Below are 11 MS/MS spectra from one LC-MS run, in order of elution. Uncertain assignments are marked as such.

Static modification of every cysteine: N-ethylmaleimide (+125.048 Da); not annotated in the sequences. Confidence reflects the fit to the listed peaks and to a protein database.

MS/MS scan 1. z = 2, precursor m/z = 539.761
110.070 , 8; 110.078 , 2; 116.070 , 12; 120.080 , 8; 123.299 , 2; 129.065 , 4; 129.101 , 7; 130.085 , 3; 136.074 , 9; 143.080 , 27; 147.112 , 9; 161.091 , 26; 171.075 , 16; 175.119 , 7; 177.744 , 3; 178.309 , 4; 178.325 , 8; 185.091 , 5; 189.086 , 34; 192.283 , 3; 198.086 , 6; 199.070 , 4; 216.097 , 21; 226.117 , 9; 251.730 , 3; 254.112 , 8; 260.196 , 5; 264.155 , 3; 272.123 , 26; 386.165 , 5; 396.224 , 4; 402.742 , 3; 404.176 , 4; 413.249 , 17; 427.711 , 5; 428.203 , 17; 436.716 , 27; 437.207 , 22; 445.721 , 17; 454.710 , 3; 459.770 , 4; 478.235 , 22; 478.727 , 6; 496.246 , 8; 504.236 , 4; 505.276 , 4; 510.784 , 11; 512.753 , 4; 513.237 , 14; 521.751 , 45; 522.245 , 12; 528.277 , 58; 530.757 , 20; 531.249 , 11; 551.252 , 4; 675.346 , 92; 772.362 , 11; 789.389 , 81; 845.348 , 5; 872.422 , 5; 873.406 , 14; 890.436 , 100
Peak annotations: Imm-H (110.07), Imm-F (120.08), y1-H2O (129.10), y1-NH3 (130.09), y1 (147.11), a2 (161.09), b2-H2O (171.08), b2 (189.09), TN-H2O internal (198.09), TN internal (216.10), y2 (260.20), b3-H2O (272.12), b4-H2O (386.17), y3-NH3 (396.22), b4 (404.18), y3 (413.25), y7-H2O^2+ (436.72), y7-NH3^2+ (437.21), y7^2+ (445.72), y8^2+ (496.25), y4 (528.28), precursor-H2O^2+ (530.76), precursor-NH3^2+ (531.25), b5 (551.25), y5 (675.35), y6-NH3 (772.36), y6 (789.39), y7-H2O (872.42), y7-NH3 (873.41), y7 (890.44)
Possible identities:
1) STTNFDH(+15.99)IK, 0.90
Modifications: oxidation on H7 | Chemical formula: C46H71N13O17 | Order taken from the database: none

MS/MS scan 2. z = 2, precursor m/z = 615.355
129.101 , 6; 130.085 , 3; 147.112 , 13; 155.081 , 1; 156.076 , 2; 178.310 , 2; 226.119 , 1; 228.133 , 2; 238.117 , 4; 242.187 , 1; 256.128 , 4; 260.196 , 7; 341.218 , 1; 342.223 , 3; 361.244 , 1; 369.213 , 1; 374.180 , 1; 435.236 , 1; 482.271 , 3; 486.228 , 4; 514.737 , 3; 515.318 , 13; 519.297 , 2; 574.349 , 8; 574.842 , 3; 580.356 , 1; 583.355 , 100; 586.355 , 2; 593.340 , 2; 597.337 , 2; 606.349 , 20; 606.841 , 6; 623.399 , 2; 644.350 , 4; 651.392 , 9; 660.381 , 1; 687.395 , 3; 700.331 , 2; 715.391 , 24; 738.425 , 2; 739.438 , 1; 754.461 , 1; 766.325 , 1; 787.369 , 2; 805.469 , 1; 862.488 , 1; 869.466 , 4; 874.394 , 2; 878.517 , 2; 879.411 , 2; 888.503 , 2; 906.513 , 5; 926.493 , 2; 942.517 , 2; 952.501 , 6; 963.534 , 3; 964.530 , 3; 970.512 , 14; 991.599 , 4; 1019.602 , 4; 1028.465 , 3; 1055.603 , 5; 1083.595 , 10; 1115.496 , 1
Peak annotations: y1-H2O (129.10), y1-NH3 (130.09), y1 (147.11), APG internal (226.12), PGT-H2O internal (238.12), y2-H2O (242.19), PGT internal (256.13), y2 (260.20), y3 (361.24), PGTI internal (369.21), b9^2+ (435.24), y5 (515.32), b6-CH4SO (580.36), precursor-CH4SO^2+ (583.36), y6 (586.36), precursor-H2O^2+ (606.35), precursor-NH3^2+ (606.84), b6 (644.35), b7-CH4SO (651.39), a7 (687.40), b7 (715.39), b9-CH4SO (805.47), b9 (869.47), b10-CH4SO (906.51), a10 (942.52), b10-H2O (952.50), b10 (970.51), b11-CH4SO (1019.60), a11 (1055.60), b11 (1083.60)
Possible identities:
1) RGM(+15.99)VIAAPGTIK, 0.80

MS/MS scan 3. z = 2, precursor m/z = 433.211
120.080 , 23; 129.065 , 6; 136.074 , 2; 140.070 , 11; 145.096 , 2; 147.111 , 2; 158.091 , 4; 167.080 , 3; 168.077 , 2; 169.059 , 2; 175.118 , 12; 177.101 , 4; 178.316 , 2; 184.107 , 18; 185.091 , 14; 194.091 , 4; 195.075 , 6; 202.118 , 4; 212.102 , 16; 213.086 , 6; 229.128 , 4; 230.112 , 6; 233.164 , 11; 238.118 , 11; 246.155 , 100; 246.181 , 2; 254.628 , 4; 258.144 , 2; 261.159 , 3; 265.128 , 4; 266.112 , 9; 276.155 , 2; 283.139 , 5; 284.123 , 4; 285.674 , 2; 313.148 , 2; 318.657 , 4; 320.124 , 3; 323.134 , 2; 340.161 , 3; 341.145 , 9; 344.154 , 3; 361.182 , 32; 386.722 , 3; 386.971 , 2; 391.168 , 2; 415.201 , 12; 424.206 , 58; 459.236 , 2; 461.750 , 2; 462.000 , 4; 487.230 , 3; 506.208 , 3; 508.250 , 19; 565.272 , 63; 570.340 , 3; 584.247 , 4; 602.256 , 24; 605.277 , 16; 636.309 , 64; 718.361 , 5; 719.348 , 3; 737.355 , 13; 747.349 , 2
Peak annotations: Imm-F (120.08), AG internal (129.07), y1-NH3 (158.09), y1 (175.12), a2 (202.12), b2-H2O (212.10), b2-NH3 (213.09), y2-NH3 (229.13), b2 (230.11), y2 (246.16), y4^2+ (254.63), y5^2+ (283.14), b3-NH3 (284.12), y6^2+ (318.66), GFD internal (320.12), b4-H2O (340.16), b4-NH3 (341.15), y3-NH3 (344.15), y3 (361.18), precursor-H2O^2+ (424.21), b5-H2O (487.23), y4 (508.25), y5 (565.27), b6-H2O (602.26), y6 (636.31), y7-H2O (719.35), y7 (737.36)
Possible identities:
1) QTAGFDAR, 0.99
Modifications: none | Chemical formula: C36H56N12O13 | Order taken from the database: none

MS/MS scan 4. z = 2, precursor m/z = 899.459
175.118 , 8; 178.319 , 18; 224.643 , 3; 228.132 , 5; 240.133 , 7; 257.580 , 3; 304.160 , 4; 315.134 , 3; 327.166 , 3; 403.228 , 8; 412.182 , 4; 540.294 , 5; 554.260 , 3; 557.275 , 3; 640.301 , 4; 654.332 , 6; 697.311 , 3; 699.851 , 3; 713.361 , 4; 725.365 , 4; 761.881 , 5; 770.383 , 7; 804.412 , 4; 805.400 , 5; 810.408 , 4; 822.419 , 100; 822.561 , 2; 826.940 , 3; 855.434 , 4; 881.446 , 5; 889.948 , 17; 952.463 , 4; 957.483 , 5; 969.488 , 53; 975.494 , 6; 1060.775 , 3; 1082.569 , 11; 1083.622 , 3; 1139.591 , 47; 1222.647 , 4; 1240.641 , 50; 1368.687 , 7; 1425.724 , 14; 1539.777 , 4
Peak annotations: y1 (175.12), LN internal (228.13), b3-H2O (240.13), y2 (304.16), y3 (403.23), b5-NH3 (412.18), y4 (540.29), b6 (557.28), b7-H2O (640.30), y5 (654.33), y13^2+ (713.36), y6 (725.37), y14-NH3^2+ (761.88), y14^2+ (770.38), y7-H2O (804.41), y7-NH3 (805.40), b9-H2O (810.41), y7 (822.42), y15^2+ (826.94), precursor-H2O^2+ (889.95), y8-NH3 (952.46), b10-H2O (957.48), y8 (969.49), b10 (975.49), y9 (1082.57), y10 (1139.59), y11-H2O (1222.65), y11 (1240.64), y12 (1368.69), y13 (1425.72), y14 (1539.78)
Possible identities:
1) GSLNGQTGLFPANHVER with an M+1 precursor, 0.99
Modifications: none | Chemical formula: C77H121N25O25 | Order taken from the database: G1-S2

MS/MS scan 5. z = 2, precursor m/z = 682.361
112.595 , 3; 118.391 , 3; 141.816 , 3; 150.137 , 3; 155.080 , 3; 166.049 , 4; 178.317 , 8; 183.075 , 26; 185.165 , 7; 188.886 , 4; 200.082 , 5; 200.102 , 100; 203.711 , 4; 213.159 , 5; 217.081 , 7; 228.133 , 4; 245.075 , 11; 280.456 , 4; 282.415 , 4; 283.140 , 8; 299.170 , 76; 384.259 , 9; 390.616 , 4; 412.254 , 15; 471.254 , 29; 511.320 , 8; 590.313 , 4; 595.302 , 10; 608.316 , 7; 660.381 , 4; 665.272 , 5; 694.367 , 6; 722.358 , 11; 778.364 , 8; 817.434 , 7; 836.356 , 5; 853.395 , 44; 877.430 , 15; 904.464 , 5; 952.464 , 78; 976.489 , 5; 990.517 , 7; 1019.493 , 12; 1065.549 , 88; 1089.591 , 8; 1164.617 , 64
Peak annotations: PG internal (155.08), b2-NH3 (183.08), VI-CO internal (185.17), b2 (200.10), VI internal (213.16), QV internal (228.13), PGQ internal (283.14), b3 (299.17), a4 (384.26), b4 (412.25), y5 (471.25), b5 (511.32), y6 (608.32), y7 (722.36), y8 (853.40), y9 (952.46), b9 (990.52), y10 (1065.55), y11 (1164.62)
Possible identities:
1) AQVIVMNHPGQIG, 0.99
Modifications: none | Chemical formula: C59H98N18O17S | Order taken from the database: A1-Q2, G10-G13

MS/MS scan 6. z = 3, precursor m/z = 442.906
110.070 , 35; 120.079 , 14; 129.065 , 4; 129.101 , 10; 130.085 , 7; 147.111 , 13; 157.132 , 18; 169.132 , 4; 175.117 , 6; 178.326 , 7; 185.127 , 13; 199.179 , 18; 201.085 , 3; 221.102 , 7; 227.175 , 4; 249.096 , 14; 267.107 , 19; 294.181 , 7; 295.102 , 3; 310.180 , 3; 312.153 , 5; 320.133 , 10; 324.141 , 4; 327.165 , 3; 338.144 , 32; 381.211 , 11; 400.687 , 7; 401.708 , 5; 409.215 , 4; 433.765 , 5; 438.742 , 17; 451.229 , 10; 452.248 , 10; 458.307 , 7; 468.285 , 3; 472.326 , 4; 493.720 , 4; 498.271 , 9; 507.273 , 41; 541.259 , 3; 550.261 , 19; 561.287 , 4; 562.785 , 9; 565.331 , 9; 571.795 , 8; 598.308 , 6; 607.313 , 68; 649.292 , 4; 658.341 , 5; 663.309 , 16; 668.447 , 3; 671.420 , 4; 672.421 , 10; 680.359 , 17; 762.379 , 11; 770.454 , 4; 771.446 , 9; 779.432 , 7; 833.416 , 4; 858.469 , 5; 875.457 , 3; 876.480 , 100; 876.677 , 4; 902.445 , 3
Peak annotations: Imm-H (110.07), Imm-F (120.08), y1-H2O (129.10), y1-NH3 (130.09), y1 (147.11), a2 (157.13), b2 (185.13), AE internal (201.09), EH-H2O internal (249.10), EH internal (267.11), y2 (294.18), PVD internal (312.15), AEH-H2O internal (320.13), AEH internal (338.14), y3 (381.21), y8^2+ (438.74), b4 (451.23), y4 (452.25), y9-H2O^2+ (498.27), y9^2+ (507.27), y10-H2O^2+ (562.79), y5 (565.33), y10^2+ (571.80), y11-H2O^2+ (598.31), y11^2+ (607.31), y6 (680.36), b7 (762.38), y7 (779.43), y8-H2O (858.47), b8 (875.46), y8 (876.48)
Possible identities:
1) LAEHPVDLASFK, 0.99
Modifications: none | Chemical formula: C61H95N15O18 | Order taken from the database: none

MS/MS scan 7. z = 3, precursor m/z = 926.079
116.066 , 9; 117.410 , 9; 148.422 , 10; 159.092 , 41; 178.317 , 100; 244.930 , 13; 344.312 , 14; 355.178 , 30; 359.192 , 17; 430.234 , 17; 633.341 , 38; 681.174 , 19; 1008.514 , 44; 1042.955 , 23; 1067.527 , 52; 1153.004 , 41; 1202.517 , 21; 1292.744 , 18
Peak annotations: Imm-W (159.09), b3-H2O (355.18), y3 (359.19), y4 (430.23), y18^2+ (1042.96), y10 (1067.53), y20^2+ (1153.00), y21^2+ (1202.52)
Possible identities:
1) VSWVGYNEEDNTWEPAANFHAPDK, 0.90
Modifications: none | Chemical formula: C125H170N32O41 | Source protein: BY PROTMAP: gi|472580654|gb|EMS18438.1| Chromo domain containing protein [Rhodosporidium toruloides NP11] gi|647397141|emb|CDR39941.1| RHTO0S04e12310g1_1 [Rhodosporidium toruloides] (FGENESH: predicted gene_8.484, A0A0K3CIL0) | Location: 34-57 | Species: Rhodotorula toruloides | Order taken from the database: V1-W3, G5-Y6, N7-E14, P15-H20, P22-K24

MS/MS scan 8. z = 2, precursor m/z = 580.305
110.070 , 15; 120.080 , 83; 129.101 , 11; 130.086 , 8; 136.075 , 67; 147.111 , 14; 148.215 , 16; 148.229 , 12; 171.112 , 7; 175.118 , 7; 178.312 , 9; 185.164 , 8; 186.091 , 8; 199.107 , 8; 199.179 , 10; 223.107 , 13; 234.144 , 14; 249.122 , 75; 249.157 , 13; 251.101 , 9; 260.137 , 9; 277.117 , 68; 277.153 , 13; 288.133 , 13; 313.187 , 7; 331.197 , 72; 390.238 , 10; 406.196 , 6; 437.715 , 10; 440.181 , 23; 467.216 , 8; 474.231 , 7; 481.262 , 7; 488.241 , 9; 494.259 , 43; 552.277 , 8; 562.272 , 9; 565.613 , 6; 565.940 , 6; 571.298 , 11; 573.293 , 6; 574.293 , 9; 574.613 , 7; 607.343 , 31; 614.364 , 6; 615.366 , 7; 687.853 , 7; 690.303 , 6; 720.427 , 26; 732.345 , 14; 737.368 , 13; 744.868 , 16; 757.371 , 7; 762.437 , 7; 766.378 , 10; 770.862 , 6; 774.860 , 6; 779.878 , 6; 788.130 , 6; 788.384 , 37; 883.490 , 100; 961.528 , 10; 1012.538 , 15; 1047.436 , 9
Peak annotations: Imm-F (120.08), y1-H2O (129.10), y1-NH3 (130.09), Imm-Y (136.08), y1 (147.11), y2 (234.14), a2 (249.12), YL-CO internal (249.16), b2 (277.12), YL internal (277.15), y3-H2O (313.19), y3 (331.20), YLL internal (390.24), EYL internal (406.20), b3 (440.18), y4 (494.26), precursor-H2O^2+ (571.30), y5 (607.34), y6 (720.43), y7 (883.49), y8 (1012.54)
Possible identities:
1) FEYLLYPSK, 0.99
Modifications: none | Chemical formula: C58H82N10O15 | Order taken from the database: none

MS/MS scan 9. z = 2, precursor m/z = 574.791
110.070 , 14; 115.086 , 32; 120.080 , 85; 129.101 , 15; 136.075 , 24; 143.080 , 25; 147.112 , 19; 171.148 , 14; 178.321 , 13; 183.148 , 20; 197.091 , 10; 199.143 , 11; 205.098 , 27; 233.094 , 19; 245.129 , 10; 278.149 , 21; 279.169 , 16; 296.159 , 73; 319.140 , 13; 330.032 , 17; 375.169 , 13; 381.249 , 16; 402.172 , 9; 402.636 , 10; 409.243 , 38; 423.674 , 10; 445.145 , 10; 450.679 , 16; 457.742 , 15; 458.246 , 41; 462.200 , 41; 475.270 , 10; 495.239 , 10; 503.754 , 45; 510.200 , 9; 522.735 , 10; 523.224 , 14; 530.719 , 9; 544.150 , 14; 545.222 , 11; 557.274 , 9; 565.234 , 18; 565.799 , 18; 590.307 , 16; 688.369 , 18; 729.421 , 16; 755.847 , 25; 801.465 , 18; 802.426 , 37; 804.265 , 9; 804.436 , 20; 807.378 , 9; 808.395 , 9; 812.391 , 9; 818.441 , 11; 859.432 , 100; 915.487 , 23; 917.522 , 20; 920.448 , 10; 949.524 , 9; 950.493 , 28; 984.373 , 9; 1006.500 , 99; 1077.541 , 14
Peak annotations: a2 (115.09), Imm-F (120.08), y1-H2O (129.10), b2 (143.08), y1 (147.11), FGN internal (319.14), y2 (375.17), y3 (462.20), y8-NH3^2+ (495.24), y8^2+ (503.75), b6-NH3 (557.27), y5 (688.37), y7 (859.43), y8 (1006.50), y9 (1077.54)
Possible identities:
1) AAFGNILSCK, 0.99
Modifications: only the fixed ones | Chemical formula: C51H81N13O15S | Order taken from the database: G4-N5

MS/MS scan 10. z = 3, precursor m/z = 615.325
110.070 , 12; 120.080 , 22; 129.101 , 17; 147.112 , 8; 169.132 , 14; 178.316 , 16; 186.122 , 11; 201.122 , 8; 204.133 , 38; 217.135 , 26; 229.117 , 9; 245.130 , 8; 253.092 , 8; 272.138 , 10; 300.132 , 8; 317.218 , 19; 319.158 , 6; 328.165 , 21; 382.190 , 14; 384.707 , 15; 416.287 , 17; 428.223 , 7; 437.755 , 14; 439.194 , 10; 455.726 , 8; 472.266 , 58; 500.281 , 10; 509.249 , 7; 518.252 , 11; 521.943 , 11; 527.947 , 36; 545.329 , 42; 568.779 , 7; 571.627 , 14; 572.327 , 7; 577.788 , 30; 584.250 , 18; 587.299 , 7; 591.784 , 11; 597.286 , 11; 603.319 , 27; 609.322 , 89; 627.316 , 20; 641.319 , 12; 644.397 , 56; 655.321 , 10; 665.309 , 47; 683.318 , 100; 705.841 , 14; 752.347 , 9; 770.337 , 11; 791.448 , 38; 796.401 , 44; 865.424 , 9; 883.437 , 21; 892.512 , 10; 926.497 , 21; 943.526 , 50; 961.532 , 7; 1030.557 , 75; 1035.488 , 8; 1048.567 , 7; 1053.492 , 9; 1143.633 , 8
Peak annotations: Imm-H (110.07), Imm-F (120.08), y1-H2O (129.10), y1 (147.11), y2-H2O (186.12), LS internal (201.12), y2 (204.13), a2 (217.14), VE internal (229.12), b2 (245.13), HD internal (253.09), y3 (317.22), b3 (382.19), y4 (416.29), y8-H2O^2+ (437.76), HDSV internal (439.19), y9-H2O^2+ (472.27), b10-H2O^2+ (518.25), y5 (545.33), y11-H2O^2+ (572.33), b5 (584.25), b11-H2O^2+ (591.78), precursor-H2O^3+ (609.32), b12-H2O^2+ (641.32), y6 (644.40), a6 (655.32), b6-H2O (665.31), b6 (683.32), b13-H2O^2+ (705.84), b7 (796.40), b8-H2O (865.42), b8 (883.44), y8 (892.51), y9-H2O (943.53), y9 (961.53), y10-H2O (1030.56), b10-H2O (1035.49), y10 (1048.57), b10 (1053.49), y11-H2O (1143.63)
Possible identities:
1) LMHDSVLSS(-18.01)TFVEVIGK, 0.65
2) LMHDSVLSST(-18.01)FVEVIGK, 0.25
The fragments leave the site open.
Source protein: DNA replication factor A subunit Ssb3 (FGENESH: predicted gene_1.217, A0A061AG45) | Location: 50-66 | Species: Rhodotorula toruloides

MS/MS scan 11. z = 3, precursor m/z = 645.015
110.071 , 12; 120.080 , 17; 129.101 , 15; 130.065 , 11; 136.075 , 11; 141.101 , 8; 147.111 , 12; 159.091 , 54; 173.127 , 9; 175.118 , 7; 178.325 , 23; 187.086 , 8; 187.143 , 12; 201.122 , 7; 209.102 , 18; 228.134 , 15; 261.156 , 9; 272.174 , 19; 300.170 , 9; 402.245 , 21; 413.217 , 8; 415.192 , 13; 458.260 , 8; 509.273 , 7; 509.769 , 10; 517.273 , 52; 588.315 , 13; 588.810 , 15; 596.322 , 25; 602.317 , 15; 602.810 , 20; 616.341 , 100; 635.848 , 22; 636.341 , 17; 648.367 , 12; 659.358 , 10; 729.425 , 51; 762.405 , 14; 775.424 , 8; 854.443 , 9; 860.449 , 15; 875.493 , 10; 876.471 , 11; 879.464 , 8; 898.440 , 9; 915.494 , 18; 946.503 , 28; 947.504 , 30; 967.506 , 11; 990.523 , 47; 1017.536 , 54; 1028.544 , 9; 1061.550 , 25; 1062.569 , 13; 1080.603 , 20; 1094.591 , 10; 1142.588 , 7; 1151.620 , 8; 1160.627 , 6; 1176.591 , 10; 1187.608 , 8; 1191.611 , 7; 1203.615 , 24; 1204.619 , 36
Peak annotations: Imm-Y (136.08), Imm-W (159.09), a2 (173.13), y1 (175.12), b2 (201.12), IN internal (228.13), WL-CO internal (272.17), WL internal (300.17), y3 (402.25), y7^2+ (458.26), b9^2+ (509.27), y4 (517.27), b10^2+ (602.32), y5 (616.34), y6 (729.43), b15^2+ (879.46), y7 (915.49), b8 (946.50), b8 isotope (947.50), b9 (1017.54), b10 (1203.62), b10 isotope (1204.62)
Possible identities:
1) LSTRPIYDAWLVDINR with an M+1 precursor, 0.99
Modifications: none | Chemical formula: C88H138N24O25 | Order taken from the database: L1-S2, T3-D8, I14-N15

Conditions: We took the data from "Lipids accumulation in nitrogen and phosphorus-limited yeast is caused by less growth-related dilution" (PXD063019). The study covers Yarrowia lipolytica and Rhodotorula toruloides. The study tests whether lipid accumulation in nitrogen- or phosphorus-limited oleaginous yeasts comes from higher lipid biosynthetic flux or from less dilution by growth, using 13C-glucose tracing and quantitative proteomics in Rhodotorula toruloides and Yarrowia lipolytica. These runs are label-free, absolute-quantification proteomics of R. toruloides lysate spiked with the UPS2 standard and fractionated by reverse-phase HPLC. Recorded for this sample: strain: IFO0880; material: cells; method: label-free data-dependent acquisition, Orbitrap Fusion Lumos. The peptides come from proteins digested with trypsin. The technique used to fragment the peptides was HCD.